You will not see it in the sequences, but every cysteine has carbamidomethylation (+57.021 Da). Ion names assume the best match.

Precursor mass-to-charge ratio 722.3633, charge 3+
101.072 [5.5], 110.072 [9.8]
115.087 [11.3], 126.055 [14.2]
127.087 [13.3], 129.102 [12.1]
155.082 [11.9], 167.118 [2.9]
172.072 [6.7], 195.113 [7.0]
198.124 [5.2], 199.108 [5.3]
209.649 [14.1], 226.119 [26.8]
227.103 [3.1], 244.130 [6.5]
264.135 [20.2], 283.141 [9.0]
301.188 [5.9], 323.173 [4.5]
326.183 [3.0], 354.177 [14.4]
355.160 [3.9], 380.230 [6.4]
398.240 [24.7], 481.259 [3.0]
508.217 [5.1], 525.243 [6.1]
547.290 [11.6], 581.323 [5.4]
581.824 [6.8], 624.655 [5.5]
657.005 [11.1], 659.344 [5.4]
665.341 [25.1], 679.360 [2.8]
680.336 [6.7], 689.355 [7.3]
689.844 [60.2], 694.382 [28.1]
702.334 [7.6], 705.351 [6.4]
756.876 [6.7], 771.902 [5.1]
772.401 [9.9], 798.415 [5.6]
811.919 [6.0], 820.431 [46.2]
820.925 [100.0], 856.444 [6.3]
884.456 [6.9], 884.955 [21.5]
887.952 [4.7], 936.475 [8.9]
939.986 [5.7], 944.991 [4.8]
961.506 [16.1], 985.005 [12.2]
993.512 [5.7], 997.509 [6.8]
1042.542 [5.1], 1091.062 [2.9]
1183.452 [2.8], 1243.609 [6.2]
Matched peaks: y3 +PGK 301.188; y4 +P 398.240; y10 961.506; y10^2 481.259; y14^2 659.344; y16^2 +PQ(+0.98) 772.401; y17^2 +P 820.925; y18^2 +A 856.444; y19^2 +G 884.955; y21^2 +PQ 997.509; y21^3 665.341; b2 +GN 172.072; b6 525.243; y1-H2O 129.102; y4-H2O 380.230; y17-H2O^2 811.919; y20-H2O^2 939.986; b6-NH3 508.217; internal GAP 226.119; internal PQG 283.141; internal GAPP 323.173; internal PQGA 354.177; imm. Q 101.072
Interpretation: GNPQGAPPQ(+0.98)GGNKPQGPPSPPGK [70%]; GNPQGAPPQGGN(+0.98)KPQGPPSPPGK [20%]
From protein: Basic salivary proline-rich protein 2 (PRB2, P02812); Residues: 34-56; Species: Homo sapiens; Observed mass: 2164.068 Da

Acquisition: The sample analysed here came from Homo sapiens. Recorded for this sample: material: stimulated saliva; extract: LysC and trypsin digest; method: nano-LC C18 reversed phase, Q Exactive HF, top12 DDA HCD. Fragmented by HCD.